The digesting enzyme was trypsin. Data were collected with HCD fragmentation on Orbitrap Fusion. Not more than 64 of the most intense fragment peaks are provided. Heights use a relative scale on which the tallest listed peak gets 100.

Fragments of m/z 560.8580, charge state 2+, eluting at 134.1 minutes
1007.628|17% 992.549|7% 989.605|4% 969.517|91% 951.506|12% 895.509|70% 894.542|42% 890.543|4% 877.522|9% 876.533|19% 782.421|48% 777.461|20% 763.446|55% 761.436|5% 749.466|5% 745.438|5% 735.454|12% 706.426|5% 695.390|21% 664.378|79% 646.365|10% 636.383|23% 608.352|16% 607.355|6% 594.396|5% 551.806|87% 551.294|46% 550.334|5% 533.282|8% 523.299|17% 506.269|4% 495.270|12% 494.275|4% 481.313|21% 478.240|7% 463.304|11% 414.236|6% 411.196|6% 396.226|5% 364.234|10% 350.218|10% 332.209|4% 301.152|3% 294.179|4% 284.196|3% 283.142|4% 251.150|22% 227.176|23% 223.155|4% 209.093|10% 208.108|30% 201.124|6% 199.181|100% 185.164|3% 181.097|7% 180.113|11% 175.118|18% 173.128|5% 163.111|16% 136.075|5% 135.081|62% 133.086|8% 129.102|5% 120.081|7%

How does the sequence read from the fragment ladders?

Neutral precursor mass: 1119.701 Da, from m/z 560.8580 at charge 2+.

The y series goes from the C-terminus, and its starting value is water plus a proton (19.018):
y(n) 481.313: +462.295 = residues left unassigned
y(n) 594.396: +113.083 = L/I
y(n) 894.542: +300.146 = residues left unassigned
y(n) 1007.628: +113.086 = L/I
MH+ minus the last y ion: 113.08 = L/I

The b ladder begins at 1.007 (a proton) and is read from the N-terminus:
b2 227.176: +226.169 = possibly L/I + L/I
b3 284.196: +57.020 = G
b(n) 777.461: +493.265 = residues left unassigned
b(n) 890.543: +113.082 = L/I
b(n) 989.605: +99.062 = V
Remaining mass between the last b ion and MH+ - H2O: 113.09 = L/I

Across the two ladders, b 284.196 to the complement of y 594.396: 243.12 = a gap that fits D + K, or R + S (order open)
Across the two ladders, b 777.461 to the complement of y 481.313: 137.06 = H

Reading, N- to C-terminus: LLG<243.12>LHLVL (unresolved stretches are given as masses). I and L are not distinguished.

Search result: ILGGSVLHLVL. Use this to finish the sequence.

GSV weighs 243.122, for the gap of 243.12.
Calculated mass 1119.702 Da; observed 1119.701 Da.

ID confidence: 0.99
Interpreted peaks:
y_4 481.313
y_5 594.396
y_9 894.542
y_10 1007.628
b_2 227.176
b_3 284.196
b_8 777.461
b_9 890.543
b_10 989.605
y_4-H2O 463.304
y_9-H2O 876.533
a_2 199.181
a_8 749.466
internal-GGSV 301.152
internal-VLH 350.218
internal-LHL 364.234